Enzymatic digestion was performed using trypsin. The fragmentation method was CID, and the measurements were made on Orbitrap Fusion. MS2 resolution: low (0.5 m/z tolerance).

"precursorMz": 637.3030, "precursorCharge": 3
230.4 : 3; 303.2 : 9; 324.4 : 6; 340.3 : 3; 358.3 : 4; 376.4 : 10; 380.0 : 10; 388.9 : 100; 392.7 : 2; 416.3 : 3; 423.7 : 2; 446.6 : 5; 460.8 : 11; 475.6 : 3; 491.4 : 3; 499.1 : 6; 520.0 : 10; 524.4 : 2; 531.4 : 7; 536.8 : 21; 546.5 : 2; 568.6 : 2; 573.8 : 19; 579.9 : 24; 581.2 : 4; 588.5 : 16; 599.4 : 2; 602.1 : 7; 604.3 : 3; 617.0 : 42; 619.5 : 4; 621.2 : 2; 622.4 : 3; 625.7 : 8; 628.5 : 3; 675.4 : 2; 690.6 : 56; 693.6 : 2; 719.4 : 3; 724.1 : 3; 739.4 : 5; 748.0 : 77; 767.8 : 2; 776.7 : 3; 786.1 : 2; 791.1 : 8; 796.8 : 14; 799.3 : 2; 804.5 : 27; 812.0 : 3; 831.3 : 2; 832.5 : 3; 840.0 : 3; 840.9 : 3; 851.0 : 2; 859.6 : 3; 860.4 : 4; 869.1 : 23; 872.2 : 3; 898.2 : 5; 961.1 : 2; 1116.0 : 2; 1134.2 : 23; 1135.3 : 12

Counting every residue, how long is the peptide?
13 residues.

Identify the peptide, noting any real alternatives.
[Acetyl]-MELDFGHFDERDK[TMT6plex] (secure, 99%)

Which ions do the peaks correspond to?
  376.4 y1
  491.4 y2
  324.4 y3++
  776.7 y4
  388.9 y4++
  520.0 y6++
  588.5 y7++
  617.0 y8++
  690.6 y9++
  460.8 y9+++
  748.0 y10++
  804.5 y11++
  536.8 y11+++
  869.1 y12++
  303.2 b2
  416.3 b3
  531.4 b4